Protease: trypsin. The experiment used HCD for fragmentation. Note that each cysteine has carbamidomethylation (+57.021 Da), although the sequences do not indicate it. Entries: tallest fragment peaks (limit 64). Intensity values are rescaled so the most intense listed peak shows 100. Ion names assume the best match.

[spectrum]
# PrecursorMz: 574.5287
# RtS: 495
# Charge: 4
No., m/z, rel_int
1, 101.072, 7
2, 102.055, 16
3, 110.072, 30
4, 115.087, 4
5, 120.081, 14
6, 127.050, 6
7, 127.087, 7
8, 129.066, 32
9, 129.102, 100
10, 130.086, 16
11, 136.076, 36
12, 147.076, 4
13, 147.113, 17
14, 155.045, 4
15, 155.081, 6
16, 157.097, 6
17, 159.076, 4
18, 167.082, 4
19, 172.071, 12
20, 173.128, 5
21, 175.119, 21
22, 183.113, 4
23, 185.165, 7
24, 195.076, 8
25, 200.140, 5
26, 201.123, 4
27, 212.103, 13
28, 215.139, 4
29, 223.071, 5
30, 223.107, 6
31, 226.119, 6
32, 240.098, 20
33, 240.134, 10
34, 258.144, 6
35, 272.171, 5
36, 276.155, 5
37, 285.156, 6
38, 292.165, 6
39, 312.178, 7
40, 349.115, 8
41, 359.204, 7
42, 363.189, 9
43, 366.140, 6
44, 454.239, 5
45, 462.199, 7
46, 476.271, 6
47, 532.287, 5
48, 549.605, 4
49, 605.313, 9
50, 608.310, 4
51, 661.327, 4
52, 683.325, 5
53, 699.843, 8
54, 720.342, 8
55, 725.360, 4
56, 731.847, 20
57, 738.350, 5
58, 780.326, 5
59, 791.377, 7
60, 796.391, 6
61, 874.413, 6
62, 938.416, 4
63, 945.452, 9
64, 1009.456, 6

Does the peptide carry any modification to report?
Yes, modified as follows: oxidation on M13.

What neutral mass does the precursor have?
Taking the proton mass 1.00728 off the m/z and then multiplying by 4 gives 2294.086 Da.

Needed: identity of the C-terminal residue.
That is lysine (K).

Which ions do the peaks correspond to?
y1+	147.11
y2+	276.16
y3+	363.19
y4+	476.27
y5+	605.31
y6+	720.34
y7+	791.38
y8+	938.42
y9+	1009.46
y12++	683.33
y13++	731.85
y1-H2O+	129.10
y1-NH3+	130.09
y2-H2O+	258.14
y8-CH4SO+	874.41
y9-CH4SO+	945.45
y13-CH4SO++	699.84
b2-H2O+	240.10
a1+	102.06
internal-GNI	285.16
internal-KPNN	454.24
imm. Q	101.07
imm. Y	136.08

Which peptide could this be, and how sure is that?
  EQGNIYKPNNKAM[Oxidation]ADELSEK (confidence 99%)

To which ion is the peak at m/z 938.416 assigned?
The m/z 938.416 peak is y8+, meaning the last 8 residues (MADELSEK), charge 1+.